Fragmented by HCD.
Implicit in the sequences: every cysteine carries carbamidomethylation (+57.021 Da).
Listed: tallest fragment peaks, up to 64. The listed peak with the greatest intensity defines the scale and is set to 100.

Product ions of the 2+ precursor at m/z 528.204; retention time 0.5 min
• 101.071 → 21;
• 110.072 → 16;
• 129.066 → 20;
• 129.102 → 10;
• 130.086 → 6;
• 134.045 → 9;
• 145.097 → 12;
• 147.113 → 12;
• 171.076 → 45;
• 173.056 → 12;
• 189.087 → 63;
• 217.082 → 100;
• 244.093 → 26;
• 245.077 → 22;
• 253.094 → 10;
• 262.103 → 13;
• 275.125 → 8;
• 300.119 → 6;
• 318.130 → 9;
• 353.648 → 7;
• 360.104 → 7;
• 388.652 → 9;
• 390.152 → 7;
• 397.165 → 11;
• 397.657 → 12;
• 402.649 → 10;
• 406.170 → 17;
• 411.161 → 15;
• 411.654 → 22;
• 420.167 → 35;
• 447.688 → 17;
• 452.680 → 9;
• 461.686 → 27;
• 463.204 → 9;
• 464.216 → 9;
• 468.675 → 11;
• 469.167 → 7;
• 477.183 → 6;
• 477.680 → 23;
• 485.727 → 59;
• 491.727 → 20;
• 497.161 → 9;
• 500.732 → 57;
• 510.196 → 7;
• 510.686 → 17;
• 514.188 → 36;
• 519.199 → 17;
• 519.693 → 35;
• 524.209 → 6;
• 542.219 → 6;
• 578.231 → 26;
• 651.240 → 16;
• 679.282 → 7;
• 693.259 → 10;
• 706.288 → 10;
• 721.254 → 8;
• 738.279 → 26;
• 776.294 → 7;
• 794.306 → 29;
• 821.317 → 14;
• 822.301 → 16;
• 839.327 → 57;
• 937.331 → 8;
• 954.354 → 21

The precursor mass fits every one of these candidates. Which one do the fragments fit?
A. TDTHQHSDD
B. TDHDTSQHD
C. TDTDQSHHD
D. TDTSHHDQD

D, that is, TDTSHHDQD.

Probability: 99%
Peak assignments: 134.045 -> y(1), 262.103 -> y(2), 514.188 -> y(4), 738.279 -> y(6), 839.327 -> y(7), 420.167 -> y(7)++, 954.354 -> y(8), 477.680 -> y(8)++, 217.082 -> b(2), 318.130 -> b(3), 542.219 -> b(5), 679.282 -> b(6), 794.306 -> b(7), 397.657 -> b(7)++, 461.686 -> b(8)++, 244.093 -> y(2)-H2O, 245.077 -> y(2)-NH3, 360.104 -> y(3)-NH3, 497.161 -> y(4)-NH3, 721.254 -> y(6)-NH3, 821.317 -> y(7)-H2O, 822.301 -> y(7)-NH3, 411.161 -> y(7)-H2O++, 411.654 -> y(7)-NH3++, 937.331 -> y(8)-NH3, 468.675 -> y(8)-H2O++, 469.167 -> y(8)-NH3++, 300.119 -> b(3)-H2O, 524.209 -> b(5)-H2O, 776.294 -> b(7)-H2O, 388.652 -> b(7)-H2O++, 452.680 -> b(8)-H2O++, 189.087 -> a(2), 519.199 -> p-H2O++, 519.693 -> p-NH3++, 253.094 -> internal-HD, 275.125 -> internal-HH, 390.152 -> internal-HHD, 463.204 -> internal-TSHH, 477.183 -> internal-SHHD, 101.071 -> imm. Q, 110.072 -> imm. H